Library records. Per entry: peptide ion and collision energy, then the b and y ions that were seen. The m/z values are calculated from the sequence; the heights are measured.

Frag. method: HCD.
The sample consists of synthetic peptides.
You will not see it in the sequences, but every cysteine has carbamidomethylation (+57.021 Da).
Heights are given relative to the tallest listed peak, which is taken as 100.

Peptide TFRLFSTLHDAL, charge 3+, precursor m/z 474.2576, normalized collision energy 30
132.102 | 39 [y(1)+]
203.116 | 10 [b(3)++]
203.139 | 8 [y(2)+]
249.123 | 8 [b(2)+]
333.192 | 10 [b(5)++]
376.708 | 8 [b(6)++]
405.224 | 35 [b(3)+]
455.225 | 47 [y(4)+]
518.309 | 39 [b(4)+]
552.303 | 17 [b(9)++]
568.309 | 19 [y(5)+]
586.825 | 32 [y(10)++]
609.817 | 100 [b(10)++]
645.336 | 27 [b(11)++]
660.359 | 43 [y(11)++]
665.377 | 31 [b(5)+]
669.357 | 20 [y(6)+]
752.409 | 15 [b(6)+]
756.389 | 34 [y(7)+]
853.457 | 8 [b(7)+]
966.541 | 20 [b(8)+]

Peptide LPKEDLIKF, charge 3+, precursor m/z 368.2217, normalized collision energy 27
166.086 | 16 [y(1)+]
292.158 | 4 [b(5)++]
294.181 | 37 [y(2)+]
339.239 | 1 [b(3)+]
407.265 | 8 [y(3)+]
446.761 | 11 [y(7)++]
495.287 | 100 [y(8)++]
520.349 | 4 [y(4)+]
583.309 | 23 [b(5)+]
635.376 | 4 [y(5)+]
696.393 | 59 [b(6)+]
764.419 | 20 [y(6)+]
892.514 | 15 [y(7)+]

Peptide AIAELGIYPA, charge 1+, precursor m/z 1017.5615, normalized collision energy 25
185.128 | 1 [b(2)+]
187.108 | 15 [y(2)+]
256.166 | 3 [b(3)+]
350.171 | 18 [y(3)+]
385.208 | 17 [b(4)+]
498.292 | 13 [b(5)+]
520.277 | 2 [y(5)+]
555.314 | 91 [b(6)+]
633.361 | 8 [y(6)+]
668.398 | 100 [b(7)+]
762.403 | 1 [y(7)+]
831.461 | 79 [b(8)+]
928.514 | 3 [b(9)+]

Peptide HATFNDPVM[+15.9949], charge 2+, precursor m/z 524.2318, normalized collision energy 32
166.053 | 100 [y(1)+]
209.103 | 23 [b(2)+]
265.122 | 10 [y(2)+]
286.135 | 2 [b(5)++]
310.151 | 9 [b(3)+]
343.648 | 6 [b(6)++]
362.174 | 18 [y(3)+]
392.175 | 13 [b(7)++]
457.219 | 5 [b(4)+]
477.201 | 2 [y(4)+]
571.262 | 14 [b(5)+]
686.289 | 93 [b(6)+]
783.342 | 8 [b(7)+]
882.410 | 22 [b(8)+]

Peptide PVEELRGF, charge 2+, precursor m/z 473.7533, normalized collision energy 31
166.086 | 4 [y(1)+]
197.128 | 16 [b(2)+]
326.171 | 2 [b(3)+]
379.209 | 2 [y(3)+]
455.214 | 2 [b(4)+]
492.293 | 16 [y(4)+]
621.336 | 16 [y(5)+]
750.378 | 100 [y(6)+]
849.446 | 61 [y(7)+]